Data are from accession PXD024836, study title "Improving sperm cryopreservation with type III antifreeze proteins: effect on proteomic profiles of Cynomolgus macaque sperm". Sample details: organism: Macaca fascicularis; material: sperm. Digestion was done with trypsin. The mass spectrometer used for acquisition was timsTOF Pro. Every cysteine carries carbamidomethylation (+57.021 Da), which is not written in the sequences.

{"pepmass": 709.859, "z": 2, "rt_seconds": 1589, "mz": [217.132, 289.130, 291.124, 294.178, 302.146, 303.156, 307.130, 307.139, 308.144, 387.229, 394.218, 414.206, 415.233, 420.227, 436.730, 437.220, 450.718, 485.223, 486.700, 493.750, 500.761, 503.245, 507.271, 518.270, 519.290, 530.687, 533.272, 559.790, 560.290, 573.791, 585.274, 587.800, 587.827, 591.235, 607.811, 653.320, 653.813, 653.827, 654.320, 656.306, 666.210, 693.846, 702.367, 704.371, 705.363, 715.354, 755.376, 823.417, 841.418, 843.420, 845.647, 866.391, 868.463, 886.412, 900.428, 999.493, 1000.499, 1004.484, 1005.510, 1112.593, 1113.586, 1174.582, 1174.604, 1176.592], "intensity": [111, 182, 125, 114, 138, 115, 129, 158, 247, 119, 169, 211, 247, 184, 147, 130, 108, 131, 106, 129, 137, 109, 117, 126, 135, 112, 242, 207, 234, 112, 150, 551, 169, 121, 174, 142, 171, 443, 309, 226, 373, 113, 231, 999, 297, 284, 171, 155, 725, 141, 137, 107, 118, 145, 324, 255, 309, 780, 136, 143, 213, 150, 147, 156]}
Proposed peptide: LMGLYHGQVLCK
Est. probability: 99%
Monoisotopic mass: 1417.7210 Da
Intensity explained: 47%
Cleavages seen: 9 of 11
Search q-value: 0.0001
Measured neutral mass: 1417.703 Da
Termini: one end was not made by the enzyme
Residues the ladder does not order: G7-Q8, C11-K12
Peak assignments:
ion	m/z
y2	307.139
y3	420.227
y4	519.290
y6	704.371
y7	841.418
y8	1004.484
y10	1174.604
y10++	587.800
y11++	653.320
b3	302.146
b4	415.233
b6	715.354
b8	900.428
b8++	450.718
b9	999.493
b10	1112.593
y2-H2O	289.130
b5-H2O	560.290
a2	217.132
internal LYH	414.206
b9 iso1	1000.499